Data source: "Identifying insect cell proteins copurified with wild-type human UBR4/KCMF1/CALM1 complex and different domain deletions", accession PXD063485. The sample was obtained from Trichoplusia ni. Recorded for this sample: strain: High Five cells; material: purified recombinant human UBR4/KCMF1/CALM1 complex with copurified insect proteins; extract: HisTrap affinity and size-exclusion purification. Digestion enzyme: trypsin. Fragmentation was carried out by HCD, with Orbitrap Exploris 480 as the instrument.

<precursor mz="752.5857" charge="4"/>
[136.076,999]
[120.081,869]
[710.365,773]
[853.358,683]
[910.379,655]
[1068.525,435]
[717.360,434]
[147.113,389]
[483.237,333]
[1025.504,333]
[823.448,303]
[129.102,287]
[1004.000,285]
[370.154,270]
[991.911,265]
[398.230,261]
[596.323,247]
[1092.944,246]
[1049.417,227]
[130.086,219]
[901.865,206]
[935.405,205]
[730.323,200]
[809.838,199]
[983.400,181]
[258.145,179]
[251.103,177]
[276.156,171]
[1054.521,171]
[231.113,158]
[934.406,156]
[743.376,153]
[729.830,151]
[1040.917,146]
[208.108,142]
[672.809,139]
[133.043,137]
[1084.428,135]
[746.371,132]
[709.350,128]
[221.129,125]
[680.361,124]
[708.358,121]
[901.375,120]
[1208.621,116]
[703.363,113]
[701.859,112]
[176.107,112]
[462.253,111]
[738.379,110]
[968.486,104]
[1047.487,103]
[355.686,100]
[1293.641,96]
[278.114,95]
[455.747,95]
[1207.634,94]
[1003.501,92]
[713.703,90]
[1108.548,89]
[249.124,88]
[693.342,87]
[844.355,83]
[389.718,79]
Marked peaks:
120.08  F immonium
129.10  y1-H2O
130.09  y1-NH3
133.04  C(cam) immonium
136.08  Y immonium
147.11  y1
221.13  int. FT-CO
231.11  int. FT-H2O
249.12  int. FT
258.15  y2-H2O
276.16  y2
278.11  int. YN
355.69  b6(2+)
370.15  b3
455.75  b8(2+)
462.25  y4
483.24  b4
596.32  b5
672.81  y11(2+)
693.34  b6-NH3
710.37  b6
729.83  y12(2+)
809.84  y13(2+)
823.45  b7
844.36  y14-H2O(2+)
853.36  y14(2+)
901.38  y15-H2O(2+)
901.87  y15-NH3(2+)
910.38  y15(2+)
983.40  y16-NH3(2+)
991.91  y16(2+)
1025.50  b9
1040.92  y17-NH3(2+)
1049.42  y17(2+)
1084.43  y18-NH3(2+)
1092.94  y18(2+)
Peptide: MTHLLNISDYNSC(cam)NTC(cam)GRC(cam)FTSVEK
ID confidence: 80%
Other candidates: MTHLLNISDYNSC(cam)NTC(cam)GRFC(cam)TSVEK, 15%
The peaks leave doubt about the order of one residue pair.
Precursor neutral mass: 3006.314 Da